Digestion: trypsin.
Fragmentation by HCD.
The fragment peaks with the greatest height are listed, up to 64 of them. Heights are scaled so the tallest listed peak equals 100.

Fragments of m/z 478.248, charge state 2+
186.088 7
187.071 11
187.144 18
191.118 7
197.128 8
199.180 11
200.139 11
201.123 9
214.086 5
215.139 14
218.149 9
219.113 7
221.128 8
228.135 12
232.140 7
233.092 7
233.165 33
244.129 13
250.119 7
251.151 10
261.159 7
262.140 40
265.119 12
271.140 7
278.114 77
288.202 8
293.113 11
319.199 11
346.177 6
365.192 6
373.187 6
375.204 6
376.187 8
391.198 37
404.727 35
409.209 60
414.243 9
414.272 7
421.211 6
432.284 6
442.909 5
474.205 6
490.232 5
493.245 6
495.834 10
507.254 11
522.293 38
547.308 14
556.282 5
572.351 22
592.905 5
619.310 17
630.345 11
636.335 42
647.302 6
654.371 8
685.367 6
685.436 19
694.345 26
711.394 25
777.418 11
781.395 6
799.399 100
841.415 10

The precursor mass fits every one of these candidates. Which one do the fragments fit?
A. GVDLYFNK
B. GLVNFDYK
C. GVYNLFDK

C; GVYNLFDK. Tally of matched b and y ions: 2 for A, 0 for B and 5 for C.

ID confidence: 0.99
Assigned peaks: y2 at 262.140; y3 at 409.209; y4 at 522.293; y5 at 636.335; y6 at 799.399; y2-H2O at 244.129; y3-H2O at 391.198; y5-NH3 at 619.310; y6-H2O at 781.395; int NLF at 375.204; int LFD at 376.187; int NLFD at 490.232
Looks chimeric with: LFM[+15.9949]DITAK (2+), giving y2 at 218.149; b2 at 261.159; y3 at 319.199; y4 at 432.284; y5 at 547.308; y6 at 694.345; y7 at 841.415